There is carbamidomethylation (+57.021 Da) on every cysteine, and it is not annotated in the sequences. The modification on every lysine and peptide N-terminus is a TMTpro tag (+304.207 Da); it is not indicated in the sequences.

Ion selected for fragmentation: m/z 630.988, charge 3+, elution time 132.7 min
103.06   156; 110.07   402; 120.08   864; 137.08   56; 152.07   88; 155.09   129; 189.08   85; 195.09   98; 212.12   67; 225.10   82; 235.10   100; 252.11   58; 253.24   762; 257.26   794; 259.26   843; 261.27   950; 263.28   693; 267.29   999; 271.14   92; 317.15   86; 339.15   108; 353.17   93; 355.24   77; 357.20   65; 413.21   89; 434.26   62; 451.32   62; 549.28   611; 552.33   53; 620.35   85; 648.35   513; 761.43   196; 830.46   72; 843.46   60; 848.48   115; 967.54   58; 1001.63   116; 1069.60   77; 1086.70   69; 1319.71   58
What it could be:
1. EDVLSFIQSHNPGGS, probability 90%
Monoisotopic mass: 1889.9444 Da
Cleavages seen: 6 of 14
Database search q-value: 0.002
Protein: Cap-specific mRNA (nucleoside-2'-O-)-methyltransferase 1 (Cmtr1, G3HKE3)
Organism: Cricetulus griseus
Annotated peaks:
| m/z | ion |
|---|---|
| 317.15 | y4+ |
| 434.26 | b1+ +E |
| 549.28 | b2+ +D |
| 648.35 | b3+ +V |
| 761.43 | b4+ +L |
| 848.48 | b5+ +S |
| 830.46 | b5-H2O+ |
| 620.35 | a3+ |
| 110.07 | imm. H |
| 120.08 | imm. F |

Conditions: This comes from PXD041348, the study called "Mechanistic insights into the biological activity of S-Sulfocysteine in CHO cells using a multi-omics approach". Organism of origin: Cricetulus griseus. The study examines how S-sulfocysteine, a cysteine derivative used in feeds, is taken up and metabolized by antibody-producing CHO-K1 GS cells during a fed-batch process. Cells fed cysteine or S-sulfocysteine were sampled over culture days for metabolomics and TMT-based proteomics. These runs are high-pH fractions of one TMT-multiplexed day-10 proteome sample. Experimental condition: run type: fraction series; strain: CHO-K1 GS; material: cells; extract: tryptic peptides, high pH reversed-phase fraction; fraction: fraction 3. Cleavage enzyme: trypsin. The data come from timsTOF Pro.